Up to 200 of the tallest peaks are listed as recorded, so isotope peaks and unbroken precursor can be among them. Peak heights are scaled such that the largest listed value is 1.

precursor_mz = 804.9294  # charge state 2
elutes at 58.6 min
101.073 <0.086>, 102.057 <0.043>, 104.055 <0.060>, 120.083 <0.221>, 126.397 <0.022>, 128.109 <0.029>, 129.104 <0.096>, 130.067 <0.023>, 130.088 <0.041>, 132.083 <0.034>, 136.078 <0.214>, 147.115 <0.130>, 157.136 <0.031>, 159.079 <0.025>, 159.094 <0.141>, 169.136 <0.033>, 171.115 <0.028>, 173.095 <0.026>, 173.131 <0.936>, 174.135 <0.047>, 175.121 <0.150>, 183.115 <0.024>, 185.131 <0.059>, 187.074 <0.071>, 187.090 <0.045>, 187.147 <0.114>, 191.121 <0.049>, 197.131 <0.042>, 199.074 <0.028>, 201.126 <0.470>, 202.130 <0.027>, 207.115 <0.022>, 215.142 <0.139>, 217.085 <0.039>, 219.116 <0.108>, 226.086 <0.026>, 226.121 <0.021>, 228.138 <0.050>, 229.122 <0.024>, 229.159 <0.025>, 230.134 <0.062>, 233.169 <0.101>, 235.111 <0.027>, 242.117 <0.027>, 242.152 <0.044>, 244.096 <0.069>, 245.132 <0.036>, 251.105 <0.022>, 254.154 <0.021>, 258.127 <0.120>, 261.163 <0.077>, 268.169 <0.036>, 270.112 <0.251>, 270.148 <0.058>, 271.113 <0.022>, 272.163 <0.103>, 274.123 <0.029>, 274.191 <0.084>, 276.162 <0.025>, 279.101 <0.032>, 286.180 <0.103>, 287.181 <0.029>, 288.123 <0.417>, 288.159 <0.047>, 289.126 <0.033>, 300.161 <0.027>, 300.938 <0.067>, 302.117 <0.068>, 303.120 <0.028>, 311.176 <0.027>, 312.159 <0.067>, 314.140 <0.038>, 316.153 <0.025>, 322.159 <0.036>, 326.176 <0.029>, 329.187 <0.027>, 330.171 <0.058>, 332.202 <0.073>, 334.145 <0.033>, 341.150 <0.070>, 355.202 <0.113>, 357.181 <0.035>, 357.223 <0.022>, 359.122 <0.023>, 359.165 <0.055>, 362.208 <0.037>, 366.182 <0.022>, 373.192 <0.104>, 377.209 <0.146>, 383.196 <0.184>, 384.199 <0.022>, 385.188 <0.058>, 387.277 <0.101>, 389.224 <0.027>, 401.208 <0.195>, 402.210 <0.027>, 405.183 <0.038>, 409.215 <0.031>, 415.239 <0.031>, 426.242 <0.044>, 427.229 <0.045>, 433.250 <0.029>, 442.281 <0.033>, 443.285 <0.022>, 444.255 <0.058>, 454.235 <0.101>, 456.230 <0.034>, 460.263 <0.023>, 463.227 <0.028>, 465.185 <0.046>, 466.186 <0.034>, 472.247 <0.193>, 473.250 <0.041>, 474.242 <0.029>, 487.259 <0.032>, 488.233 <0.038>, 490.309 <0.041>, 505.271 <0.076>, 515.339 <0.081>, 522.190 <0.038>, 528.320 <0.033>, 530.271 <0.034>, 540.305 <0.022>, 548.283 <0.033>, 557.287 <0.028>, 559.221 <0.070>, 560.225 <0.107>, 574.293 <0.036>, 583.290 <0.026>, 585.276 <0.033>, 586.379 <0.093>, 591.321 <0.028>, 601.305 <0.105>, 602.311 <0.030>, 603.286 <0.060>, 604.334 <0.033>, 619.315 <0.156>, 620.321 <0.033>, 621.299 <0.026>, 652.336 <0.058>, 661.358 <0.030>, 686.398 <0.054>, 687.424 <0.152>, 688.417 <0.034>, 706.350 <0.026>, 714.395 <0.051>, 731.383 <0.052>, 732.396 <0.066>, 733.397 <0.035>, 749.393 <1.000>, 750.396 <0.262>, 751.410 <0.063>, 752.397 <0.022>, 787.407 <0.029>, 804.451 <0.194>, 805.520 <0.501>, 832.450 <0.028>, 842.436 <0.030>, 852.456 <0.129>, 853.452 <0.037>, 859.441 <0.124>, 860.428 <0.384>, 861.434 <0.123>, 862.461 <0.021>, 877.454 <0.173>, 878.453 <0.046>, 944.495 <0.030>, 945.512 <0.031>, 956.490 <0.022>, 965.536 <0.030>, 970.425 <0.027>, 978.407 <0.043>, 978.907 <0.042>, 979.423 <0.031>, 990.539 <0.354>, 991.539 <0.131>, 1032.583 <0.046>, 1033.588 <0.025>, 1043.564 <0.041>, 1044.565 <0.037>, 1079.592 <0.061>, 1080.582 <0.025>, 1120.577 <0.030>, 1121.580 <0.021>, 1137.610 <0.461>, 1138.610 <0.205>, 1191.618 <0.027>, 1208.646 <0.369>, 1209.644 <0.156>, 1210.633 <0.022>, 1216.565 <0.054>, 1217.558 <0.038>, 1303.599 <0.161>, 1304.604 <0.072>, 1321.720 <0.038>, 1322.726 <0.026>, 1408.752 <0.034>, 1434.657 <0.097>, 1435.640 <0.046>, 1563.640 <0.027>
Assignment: ADTLAFLQPFQTEK
Estimated probability: 99%
Modified residues: none; Molecular formula: C74H113N17O23; Calculated mass: 1607.8195 Da; Share of listed intensity explained: 53%; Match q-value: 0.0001; Neutral mass: 1607.844 Da; Order not shown by the fragments: A1-D2
Assignments: 147.115 -> y1; 276.162 -> y2; 377.209 -> y3; 505.271 -> y4; 652.336 -> y5; 749.393 -> y6; 877.454 -> y7; 990.539 -> y8; 1137.610 -> y9; 1208.646 -> y10; 1321.720 -> y11; 187.074 -> b2; 288.123 -> b3; 401.208 -> b4; 472.247 -> b5; 619.315 -> b6; 732.396 -> b7; 129.104 -> y1-H2O; 130.088 -> y1-NH3; 487.259 -> y4-H2O; 731.383 -> y6-H2O; 859.441 -> y7-H2O; 860.428 -> y7-NH3; 1120.577 -> y9-NH3; 1191.618 -> y10-NH3; 270.112 -> b3-H2O; 383.196 -> b4-H2O; 454.235 -> b5-H2O; 601.305 -> b6-H2O; 714.395 -> b7-H2O; 159.079 -> a2; 444.255 -> a5; 591.321 -> a6; 157.136 -> int. LA-CO; 185.131 -> int. LA; 187.147 -> int. TL-CO; 191.121 -> int. AF-CO; 197.131 -> int. TL-H2O; 199.074 -> int. DT-H2O; 215.142 -> int. TL; 217.085 -> int. DT; 219.116 -> int. AF; 226.121 -> int. QP; 233.169 -> int. FL-CO; 242.152 -> int. LQ; 245.132 -> int. PF; 261.163 -> int. FL; 268.169 -> int. TLA-H2O; 286.180 -> int. TLA; 312.159 -> int. DTL-H2O; 330.171 -> int. DTL; 332.202 -> int. LAF; 373.192 -> int. QPF; 389.224 -> int. FLQ; 433.250 -> int. TLAF; 460.263 -> int. AFLQ; 474.242 -> int. PFQT; 603.286 -> int. PFQTE; 101.073 -> immonium Q; 102.057 -> immonium E; 120.083 -> immonium F; 271.113 -> b3-H2O M+1; 287.181 -> int. TLA M+1; 289.126 -> b3 M+1; 384.199 -> b4-H2O M+1; 402.210 -> b4 M+1; 473.250 -> b5 M+1; 602.311 -> b6-H2O M+1; 620.321 -> b6 M+1; 733.397 -> b7 M+1; 750.396 -> y6 M+1; 861.434 -> y7-NH3 M+1; 878.453 -> y7 M+1; 991.539 -> y8 M+1; 1121.580 -> y9-NH3 M+1; 1138.610 -> y9 M+1; 1209.644 -> y10 M+1; 1322.726 -> y11 M+1

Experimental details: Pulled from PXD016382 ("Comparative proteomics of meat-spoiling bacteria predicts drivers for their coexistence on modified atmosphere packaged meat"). Proteins were proteolysed with trypsin. Spectra were recorded on Q Exactive HF-X using HCD fragmentation.